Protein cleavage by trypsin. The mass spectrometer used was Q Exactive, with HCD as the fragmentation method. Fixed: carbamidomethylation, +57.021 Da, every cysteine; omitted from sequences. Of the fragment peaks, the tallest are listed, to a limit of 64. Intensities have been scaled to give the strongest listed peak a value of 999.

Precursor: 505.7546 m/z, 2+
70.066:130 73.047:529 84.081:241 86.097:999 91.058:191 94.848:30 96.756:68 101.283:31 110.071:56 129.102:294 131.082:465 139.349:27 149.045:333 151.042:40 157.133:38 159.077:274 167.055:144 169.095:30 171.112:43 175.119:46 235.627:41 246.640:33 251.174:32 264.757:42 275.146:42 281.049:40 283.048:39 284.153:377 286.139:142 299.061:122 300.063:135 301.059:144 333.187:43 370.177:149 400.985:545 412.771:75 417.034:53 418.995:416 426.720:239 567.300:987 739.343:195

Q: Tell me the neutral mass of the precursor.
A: First m/z − 1.00728, then × 2: 1009.495 Da.

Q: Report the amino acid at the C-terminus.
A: Arginine, R.

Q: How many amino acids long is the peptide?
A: 10 residues in total.

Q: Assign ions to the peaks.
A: {"86.10": "imm(L/I)", "567.30": "y5", "131.08": "a2", "284.15": "y5++", "159.08": "b2", "426.72": "y8++", "739.34": "y7", "370.18": "y7++", "286.14": "int LGD", "70.07": "imm(P)", "110.07": "imm(H)", "175.12": "y1", "333.19": "y3", "171.11": "int LG", "275.15": "y5-H2O++"}

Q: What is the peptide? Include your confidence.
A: SALGDPHSAR
Assignment confidence: 99%
Runners-up: n/a